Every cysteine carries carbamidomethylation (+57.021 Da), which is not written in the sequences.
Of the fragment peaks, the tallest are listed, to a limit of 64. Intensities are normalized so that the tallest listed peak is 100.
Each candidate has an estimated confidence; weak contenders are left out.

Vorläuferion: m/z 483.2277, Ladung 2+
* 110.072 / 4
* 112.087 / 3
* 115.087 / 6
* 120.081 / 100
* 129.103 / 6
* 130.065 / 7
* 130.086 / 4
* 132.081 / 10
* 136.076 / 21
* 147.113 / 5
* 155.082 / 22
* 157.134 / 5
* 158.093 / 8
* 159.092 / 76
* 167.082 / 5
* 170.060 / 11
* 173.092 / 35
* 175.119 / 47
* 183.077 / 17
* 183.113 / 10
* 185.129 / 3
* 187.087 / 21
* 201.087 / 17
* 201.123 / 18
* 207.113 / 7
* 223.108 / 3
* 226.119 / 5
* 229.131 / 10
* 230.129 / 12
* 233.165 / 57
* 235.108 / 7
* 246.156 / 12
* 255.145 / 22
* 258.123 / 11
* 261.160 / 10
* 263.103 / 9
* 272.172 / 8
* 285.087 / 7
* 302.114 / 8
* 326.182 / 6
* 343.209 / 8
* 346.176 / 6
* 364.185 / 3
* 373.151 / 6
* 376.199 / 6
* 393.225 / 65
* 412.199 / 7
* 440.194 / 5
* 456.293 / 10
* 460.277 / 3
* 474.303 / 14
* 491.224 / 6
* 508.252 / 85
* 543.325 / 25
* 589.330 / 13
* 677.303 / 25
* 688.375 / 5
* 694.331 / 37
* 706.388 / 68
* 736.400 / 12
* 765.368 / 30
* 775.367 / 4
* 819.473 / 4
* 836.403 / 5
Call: EAAWDFAR
Match probability: 0.99
Modified residues: none | Chemical formula: C44H60N12O13 | Monoisotopic mass: 964.4403 Da | Bonds covered: 7 of 7 | Protein: Retinol dehydrogenase 13-like (LOC118275700, A0A2H1V0I4) | Position in protein: 56-63 | Observed mass: 964.441 Da | Residues the ladder does not order: none
Peak assignments: 112.087 imm R-NH3, 120.081 imm F, 158.093 y1-NH3, 159.092 imm W, 173.092 a2, 175.119 y1, 183.077 b2-H2O, 201.087 b2, 229.131 y2-NH3, 230.129 internal AW-CO, 235.108 internal DF-CO, 246.156 y2, 258.123 internal AW, 263.103 internal DF, 302.114 internal WD, 373.151 internal AWD, 376.199 y3-NH3, 393.225 y3, 440.194 b4-H2O, 491.224 y4-NH3, 508.252 y4, 677.303 y5-NH3, 694.331 y5, 765.368 y6, 836.403 y7

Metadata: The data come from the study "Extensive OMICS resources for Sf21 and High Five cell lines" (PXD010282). Organisms in this study: Spodoptera frugiperda and Trichoplusia ni. Sample details: strain: Sf21; material: cells; extract: tryptic peptides, high pH reversed-phase prefractionated; method: MaxQuant Andromeda peak list, HCD FTMS. The protease here was trypsin. The software merged each recognised isotope cluster into one peak at charge 1.